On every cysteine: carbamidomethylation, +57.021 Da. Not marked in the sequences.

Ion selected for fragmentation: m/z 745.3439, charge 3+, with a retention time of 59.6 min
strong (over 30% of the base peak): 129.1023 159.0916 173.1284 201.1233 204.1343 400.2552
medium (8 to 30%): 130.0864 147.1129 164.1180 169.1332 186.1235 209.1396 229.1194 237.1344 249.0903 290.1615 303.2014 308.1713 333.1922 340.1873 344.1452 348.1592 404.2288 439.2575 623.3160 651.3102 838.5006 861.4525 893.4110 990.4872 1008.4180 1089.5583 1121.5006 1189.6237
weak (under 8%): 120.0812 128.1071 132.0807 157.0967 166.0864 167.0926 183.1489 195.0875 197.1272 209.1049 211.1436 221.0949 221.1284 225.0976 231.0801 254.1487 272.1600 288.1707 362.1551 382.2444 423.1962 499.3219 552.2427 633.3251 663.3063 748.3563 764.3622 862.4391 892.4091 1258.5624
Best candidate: TVM(+15.99)TFGVSHHLDETGSDAWK
Chance of being right: 99%
Mods: oxidation on M3 | Molecular formula: C97H144N26O33S | Share of listed intensity explained: 38% | Bond coverage: 11 of 19 | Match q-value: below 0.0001 | Protein: Delta-aminolevulinic acid dehydratase (hemB, B4EX90) | Taxon: Proteus mirabilis | Order taken from the database: T1-V2, T4-H9, G15-D17
Peak identities:
120.0812	Imm-F
129.1023	y1-H2O+
130.0864	y1-NH3+
147.1129	y1+
159.0916	Imm-W
173.1284	a2+
201.1233	b2+
333.1922	y2+
348.1592	b3+
362.1551	int(SHH)
404.2288	y3+
663.3063	y6+
764.3622	y7+
893.4110	y8+
1008.4180	y9+
1121.5006	y10+
1258.5624	y11+
Probable co-eluting peptide: VEDLGHPIEVPVGK, 2+, precursor 744.91. Ions: y2+ 204.1343, b2+ 229.1194, y3+ 303.2014, b3+ 344.1452, y4+ 400.2552, y5+ 499.3219, b6+ 651.3102, y8+ 838.5006, b9+ 990.4872, b10+ 1089.5583

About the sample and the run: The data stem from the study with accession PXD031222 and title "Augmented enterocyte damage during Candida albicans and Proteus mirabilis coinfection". The study's record names Candida albicans and Proteus mirabilis HI4320. Conditions of this sample: strain: HI4320; medium: KBM cell culture medium; treatment: none (unconditioned medium); time: 5 h. Proteolysis: trypsin. Note that the instrument was Q Exactive HF.